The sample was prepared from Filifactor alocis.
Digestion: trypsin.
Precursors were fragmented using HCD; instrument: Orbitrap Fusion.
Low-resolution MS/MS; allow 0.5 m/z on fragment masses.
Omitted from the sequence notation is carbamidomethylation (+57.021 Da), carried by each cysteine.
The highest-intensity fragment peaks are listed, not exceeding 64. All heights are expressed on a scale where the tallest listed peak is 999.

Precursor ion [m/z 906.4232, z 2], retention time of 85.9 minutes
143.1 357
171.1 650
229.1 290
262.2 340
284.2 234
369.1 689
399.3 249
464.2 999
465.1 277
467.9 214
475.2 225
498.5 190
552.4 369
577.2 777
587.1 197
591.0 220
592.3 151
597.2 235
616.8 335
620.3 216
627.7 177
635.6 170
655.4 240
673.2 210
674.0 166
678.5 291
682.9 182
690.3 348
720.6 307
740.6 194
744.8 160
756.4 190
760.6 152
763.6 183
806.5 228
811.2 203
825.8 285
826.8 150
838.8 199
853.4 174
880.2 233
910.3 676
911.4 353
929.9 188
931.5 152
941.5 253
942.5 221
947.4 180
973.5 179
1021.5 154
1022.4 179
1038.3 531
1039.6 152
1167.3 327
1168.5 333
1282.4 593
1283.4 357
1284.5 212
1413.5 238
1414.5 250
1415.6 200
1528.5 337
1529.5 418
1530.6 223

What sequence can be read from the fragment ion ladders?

Precursor m/z = 906.4232, charge = 2+, neutral mass = 1810.832 Da.

Take water plus a proton (19.018) as the start and read the y series from the C-terminus:
y2 262.2: +243.2 = tentatively D + K/Q, or E + N, or G + W, or R + S, order unknown
y4 464.2: +202.0 = tentatively A + M, or D + S, or T + T, order unknown
y5 577.2: +113.0 = L/I
y6 690.3: +113.1 = L/I
y7 853.4: +163.1 = Y
y8 910.3: +56.9 = G
y9 1038.3: +128.0 = K/Q
y10 1167.3: +129.0 = E
y11 1282.4: +115.1 = D
y12 1413.5: +131.1 = M
y13 1528.5: +115.0 = D
What remains between the final y ion and the whole peptide (MH+)? 283.3 = tentatively P + W, order unknown

b ions, from the N-terminus, starting at a proton (1.007):
b2 171.1: +170.1 = tentatively A + V, or G + L/I, order unknown
b3 284.2: +113.1 = L/I
b4 399.3: +115.1 = D

The steps fix [170.1 Da]LDMDE(K/Q)GYLL[202.0 Da][243.2 Da], where a mass stands for residues that they leave open. Leu and Ile weigh the same, so both are written L.

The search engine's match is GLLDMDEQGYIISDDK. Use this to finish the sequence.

170.1 Da is GL, whose residues add up to 170.106.
202.0 Da is SD, whose residues add up to 202.059.
243.2 Da is DK, whose residues add up to 243.122.
Calculated mass 1810.829 Da; observed 1810.832 Da.

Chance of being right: 0.99
Peak identities:
143.1 → a2
171.1 → b2
262.2 → y2
284.2 → b3
399.3 → b4
464.2 → y4
465.1 → y4 13C
577.2 → y5
673.2 → y6-NH3
690.3 → y6
853.4 → y7
910.3 → y8
911.4 → y8 13C
1021.5 → y9-NH3
1038.3 → y9
1167.3 → y10
1282.4 → y11
1283.4 → y11 13C
1413.5 → y12
1414.5 → y12 13C
1528.5 → y13